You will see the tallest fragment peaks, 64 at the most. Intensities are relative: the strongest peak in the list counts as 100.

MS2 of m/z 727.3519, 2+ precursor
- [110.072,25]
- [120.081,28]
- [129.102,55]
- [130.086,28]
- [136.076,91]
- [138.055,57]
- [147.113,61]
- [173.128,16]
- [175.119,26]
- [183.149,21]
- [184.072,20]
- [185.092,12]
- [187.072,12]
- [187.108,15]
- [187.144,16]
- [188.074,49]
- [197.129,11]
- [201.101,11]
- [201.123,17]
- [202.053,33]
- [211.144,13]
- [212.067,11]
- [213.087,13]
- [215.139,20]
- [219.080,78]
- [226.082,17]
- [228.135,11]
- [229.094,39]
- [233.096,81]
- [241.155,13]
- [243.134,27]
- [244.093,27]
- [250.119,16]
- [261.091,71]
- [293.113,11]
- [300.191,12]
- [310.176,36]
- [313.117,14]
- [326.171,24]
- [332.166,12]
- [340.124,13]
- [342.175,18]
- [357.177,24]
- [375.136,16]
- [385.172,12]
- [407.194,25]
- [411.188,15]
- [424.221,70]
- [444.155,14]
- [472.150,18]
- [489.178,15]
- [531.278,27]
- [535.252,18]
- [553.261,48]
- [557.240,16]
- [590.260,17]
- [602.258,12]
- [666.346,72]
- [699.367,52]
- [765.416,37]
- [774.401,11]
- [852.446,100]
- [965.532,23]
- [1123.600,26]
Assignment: MENNLSVLENYK (99%)
PTMs: none; Molecular formula: C62H100N16O22S; Calculated mass: 1452.6919 Da; Mass error: -1.8 ppm; Source protein: Uncharacterized protein LOC118274608 (LOC118274608, A0A9R0EPW5); Protein positions: 971-982; Protein's organism: Spodoptera frugiperda
Fragment annotation: y(1)-18 129.10, y(1)-17 130.09, imm. Y 136.08, y(1) 147.11, internal-LS-28 173.13, internal-SV 187.11, internal-LS 201.12, internal-LE-28 215.14, internal-EN-18 226.08, internal-NL 228.14, internal-NN 229.09, a(2) 233.10, internal-LE 243.13, internal-EN 244.09, b(2) 261.09, internal-LSV 300.19, y(2) 310.18, internal-NNL 342.18, internal-LEN 357.18, b(3) 375.14, y(3)-17 407.19, y(3) 424.22, b(4)-17 472.15, b(4) 489.18, y(4)-18 535.25, y(4) 553.26, b(5) 602.26, y(5) 666.35, y(6) 765.42, y(7) 852.45, y(8) 965.53

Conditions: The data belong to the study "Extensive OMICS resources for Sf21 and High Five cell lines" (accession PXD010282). The study covers Spodoptera frugiperda and Trichoplusia ni. Sample details: strain: Sf21; material: cells; extract: tryptic peptides, high pH reversed-phase prefractionated; method: MaxQuant Andromeda peak list, HCD FTMS. The digesting enzyme was trypsin. The software merged each recognised isotope cluster into one peak at charge 1.